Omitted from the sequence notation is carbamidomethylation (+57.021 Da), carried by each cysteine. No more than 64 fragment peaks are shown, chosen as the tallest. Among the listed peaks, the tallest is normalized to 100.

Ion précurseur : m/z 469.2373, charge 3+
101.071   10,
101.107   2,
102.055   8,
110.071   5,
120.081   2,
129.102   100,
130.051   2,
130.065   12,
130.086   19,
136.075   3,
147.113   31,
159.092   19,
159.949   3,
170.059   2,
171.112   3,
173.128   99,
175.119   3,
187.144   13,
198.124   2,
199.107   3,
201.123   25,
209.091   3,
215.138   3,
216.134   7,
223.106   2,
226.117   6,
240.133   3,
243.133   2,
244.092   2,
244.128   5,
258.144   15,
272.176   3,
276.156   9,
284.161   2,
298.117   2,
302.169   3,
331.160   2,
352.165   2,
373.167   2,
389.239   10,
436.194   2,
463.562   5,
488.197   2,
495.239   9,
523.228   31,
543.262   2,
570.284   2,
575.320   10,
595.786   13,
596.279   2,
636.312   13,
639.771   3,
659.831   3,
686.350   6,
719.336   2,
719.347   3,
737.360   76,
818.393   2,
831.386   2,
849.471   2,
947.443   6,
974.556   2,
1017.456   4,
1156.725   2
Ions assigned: {"147.113": "y1 +K", "276.156": "y2 +E", "389.239": "y3 +L", "575.320": "y4 +W", "818.393": "y6 +DQ", "947.443": "y7 +E", "595.786": "y9²⁺ +DK", "659.831": "y10²⁺ +K", "216.134": "b2 +SK", "331.160": "b3 +D", "352.165": "b6²⁺ +KED", "831.386": "b7 +Q", "1017.456": "b8 +W", "129.102": "y1-H2O", "130.086": "y1-NH3", "258.144": "y2-H2O", "686.350": "y5-NH3", "198.124": "b2-H2O", "199.107": "b2-NH3", "570.284": "b5-H2O", "463.562": "p-NH3³⁺", "488.197": "int DKED", "101.071": "Imm-Q", "101.107": "Imm-K", "102.055": "Imm-E", "159.092": "Imm-W"}
Best match: SKDKEDQWLEK
How sure: 99%
Lower-ranked matches: none found
PTMs: none | Chemical formula: C61H96N16O22 | Theoretical neutral mass: 1404.6885 Da | From protein: Neural cell adhesion molecule 2 (NCAM2, O15394) | Organism: Homo sapiens | Residues the ladder does not order: none

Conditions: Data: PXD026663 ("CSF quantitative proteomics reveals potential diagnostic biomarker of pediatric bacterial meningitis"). Biological source: Homo sapiens. Protein digestion was performed with trypsin. Instrument = Q Exactive. Processing: isotope clusters collapsed and converted to charge 1; other peaks left as measured.